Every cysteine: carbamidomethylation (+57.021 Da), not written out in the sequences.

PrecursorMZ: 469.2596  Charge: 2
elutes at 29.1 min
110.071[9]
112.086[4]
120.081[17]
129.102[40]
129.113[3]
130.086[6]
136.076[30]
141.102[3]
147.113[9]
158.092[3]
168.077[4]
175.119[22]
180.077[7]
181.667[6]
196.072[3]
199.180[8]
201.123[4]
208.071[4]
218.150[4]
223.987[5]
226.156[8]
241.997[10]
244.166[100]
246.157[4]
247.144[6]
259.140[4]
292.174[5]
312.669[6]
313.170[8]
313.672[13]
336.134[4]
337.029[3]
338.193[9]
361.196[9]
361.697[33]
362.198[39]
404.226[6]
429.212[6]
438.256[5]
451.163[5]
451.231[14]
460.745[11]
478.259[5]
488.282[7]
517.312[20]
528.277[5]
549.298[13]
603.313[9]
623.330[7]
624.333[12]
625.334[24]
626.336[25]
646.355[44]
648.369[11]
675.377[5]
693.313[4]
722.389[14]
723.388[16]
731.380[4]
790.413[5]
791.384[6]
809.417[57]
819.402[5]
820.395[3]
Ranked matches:
1. KYELQTR | 99%
PTMs: none; Chemical formula: C41H68N12O13; Calculated mass: 936.5029 Da; Precursor error: +1.9 ppm; Intensity explained: 25%; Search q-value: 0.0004; Protein: histidine kinase (Rv3365c, Q93IG6); Residues: 120-126; Taxon: Mycobacterium tuberculosis; Measured neutral mass: 936.505 Da; Residues the ladder does not order: Q5-T6
Peak labels:
112.086: R-NH3 immonium
129.113: R immonium
136.076: Y immonium
158.092: y1-NH3+
175.119: y1+
259.140: y2-NH3+
404.226: y3+
460.745: parent-NH3++
517.312: y4+
646.355: y5+
809.417: y6+

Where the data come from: Organism(s): Mycobacterium tuberculosis H37Rv. The sample was digested using trypsin. The peptides were measured on Orbitrap Eclipse.